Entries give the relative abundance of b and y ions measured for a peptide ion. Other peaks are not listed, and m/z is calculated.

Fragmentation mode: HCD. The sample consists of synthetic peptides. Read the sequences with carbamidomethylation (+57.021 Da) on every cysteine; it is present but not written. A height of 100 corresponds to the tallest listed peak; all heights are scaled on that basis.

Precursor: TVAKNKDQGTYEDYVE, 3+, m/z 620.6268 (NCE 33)
148.060 100 y1
201.123 39 b2
247.129 27 y2
272.160 8 b3
400.255 2 b4
471.754 1 b9(2+)
514.298 3 b5
522.278 2 b10(2+)
603.809 6 b11(2+)
642.393 2 b6
668.331 9 b12(2+)
725.844 86 b13(2+)
807.376 10 b14(2+)
885.479 4 b8
942.500 2 b9
1043.548 2 b10
1206.611 1 b11
1335.654 1 b12
1450.681 3 b13

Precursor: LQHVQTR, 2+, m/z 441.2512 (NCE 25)
175.119 10 y1
242.150 15 b2
276.167 2 y2
320.680 63 y5(2+)
379.209 7 b3
384.709 9 y6(2+)
404.225 10 y3
478.277 2 b4
503.294 15 y4
640.353 100 y5

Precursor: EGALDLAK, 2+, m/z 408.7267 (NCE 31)
147.113 37 y1
187.071 7 b2
218.150 42 y2
258.108 3 b3
280.176 9 y5(2+)
315.695 5 y6(2+)
331.234 31 y3
371.193 3 b4
446.261 100 y4
559.345 47 y5
630.382 19 y6
687.404 9 y7

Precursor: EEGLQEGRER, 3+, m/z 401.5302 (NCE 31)
175.119 9 y1
230.635 1 y3(2+)
259.092 1 b2
259.146 16 y4(2+)
304.162 3 y2
323.667 20 y5(2+)
387.696 52 y6(2+)
444.238 13 y7(2+)
472.749 100 y8(2+)
517.284 2 y4
537.270 9 y9(2+)
646.327 2 y5
774.385 1 y6
899.422 1 b8